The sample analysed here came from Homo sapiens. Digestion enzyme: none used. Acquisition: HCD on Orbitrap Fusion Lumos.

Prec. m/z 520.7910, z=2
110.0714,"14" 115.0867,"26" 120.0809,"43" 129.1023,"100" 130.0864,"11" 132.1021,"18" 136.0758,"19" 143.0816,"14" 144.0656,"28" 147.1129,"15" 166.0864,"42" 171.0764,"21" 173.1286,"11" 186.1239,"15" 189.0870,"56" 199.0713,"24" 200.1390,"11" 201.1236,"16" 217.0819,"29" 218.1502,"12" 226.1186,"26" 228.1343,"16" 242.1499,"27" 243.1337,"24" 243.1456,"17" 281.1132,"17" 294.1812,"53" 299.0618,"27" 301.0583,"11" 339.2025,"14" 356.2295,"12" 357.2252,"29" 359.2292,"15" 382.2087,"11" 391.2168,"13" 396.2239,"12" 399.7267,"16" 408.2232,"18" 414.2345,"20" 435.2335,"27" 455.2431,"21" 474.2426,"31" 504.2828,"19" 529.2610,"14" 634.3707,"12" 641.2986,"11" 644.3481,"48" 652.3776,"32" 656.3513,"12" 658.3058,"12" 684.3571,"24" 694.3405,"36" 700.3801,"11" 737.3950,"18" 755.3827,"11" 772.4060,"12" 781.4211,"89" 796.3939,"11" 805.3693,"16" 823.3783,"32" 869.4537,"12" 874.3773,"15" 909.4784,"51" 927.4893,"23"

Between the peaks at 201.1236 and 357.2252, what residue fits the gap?
Peak-to-peak difference 156.1016; matches arginine (R), residue mass 156.1011.

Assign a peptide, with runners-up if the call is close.
1. LSRPPTEQL	confident, 98%

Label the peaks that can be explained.
132.1021 = y_1; 173.1286 = a_2; 201.1236 = b_2; 242.1499 = y_2-H2O; 243.1337 = y_2-NH3; 357.2252 = b_3; 382.2087 = b_7-H2O^2; 391.2168 = b_7^2; 455.2431 = b_8^2; 634.3707 = b_6-H2O; 652.3776 = b_6; 684.3571 = y_6; 781.4211 = b_7; 909.4784 = b_8; 927.4893 = y_8

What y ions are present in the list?
y1, y6 and y8.

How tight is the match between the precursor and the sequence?
Theoretical m/z = 520.7904, thus error = +1.2 ppm.

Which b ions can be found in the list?
b2, b3, b6, b7 and b8.

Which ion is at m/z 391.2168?
Ion: b_7^2. m/z: 391.2168. Corresponds to the first 7 residues (LSRPPTE), charge 2+.